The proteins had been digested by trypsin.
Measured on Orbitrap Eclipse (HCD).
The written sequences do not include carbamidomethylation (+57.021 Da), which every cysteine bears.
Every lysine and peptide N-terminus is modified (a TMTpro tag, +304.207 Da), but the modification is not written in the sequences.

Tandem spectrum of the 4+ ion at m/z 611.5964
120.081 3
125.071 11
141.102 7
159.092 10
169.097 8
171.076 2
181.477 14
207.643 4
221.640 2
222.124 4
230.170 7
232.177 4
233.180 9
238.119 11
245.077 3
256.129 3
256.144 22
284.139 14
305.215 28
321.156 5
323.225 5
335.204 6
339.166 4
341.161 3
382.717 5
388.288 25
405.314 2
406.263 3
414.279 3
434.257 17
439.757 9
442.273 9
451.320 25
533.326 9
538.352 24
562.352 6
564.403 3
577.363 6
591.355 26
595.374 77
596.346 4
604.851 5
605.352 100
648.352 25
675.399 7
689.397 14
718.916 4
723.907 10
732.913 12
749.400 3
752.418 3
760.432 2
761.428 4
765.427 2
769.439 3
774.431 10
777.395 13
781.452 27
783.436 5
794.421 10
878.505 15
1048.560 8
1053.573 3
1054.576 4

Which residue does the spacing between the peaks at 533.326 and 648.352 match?
The residue matching the gap of 115.026 is aspartate (D), residue mass 115.027.

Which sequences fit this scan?
EVDEKPASTPWGSK - 99%

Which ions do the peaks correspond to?
m/z 141.102: internal PA-CO
m/z 159.092: immonium W
m/z 169.097: internal PA
m/z 238.119: internal PAS-H2O
m/z 245.077: internal DE
m/z 256.129: internal PAS
m/z 256.144: internal PW-CO
m/z 284.139: internal PW
m/z 305.215: intact tag
m/z 341.161: internal PWG
m/z 382.717: y4-NH3 2+
m/z 406.263: a1
m/z 434.257: b1
m/z 439.757: y5 2+
m/z 451.320: y1
m/z 533.326: b2
m/z 538.352: y2
m/z 562.352: internal EK
m/z 577.363: y3-H2O
m/z 595.374: y3
m/z 596.346: b5-H2O 2+
m/z 605.352: b5 2+
m/z 648.352: b3
m/z 689.397: b7 2+
m/z 723.907: b8-H2O 2+
m/z 732.913: b8 2+
m/z 749.400: a4
m/z 774.431: b9-H2O 2+
m/z 777.395: b4
m/z 781.452: y4
m/z 783.436: b9 2+
m/z 878.505: y5

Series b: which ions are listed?
b1, b2, b3, b4, b5, b7, b8 and b9.

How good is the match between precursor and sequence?
m/z calculated: 611.5967. Resulting error: -0.5 ppm.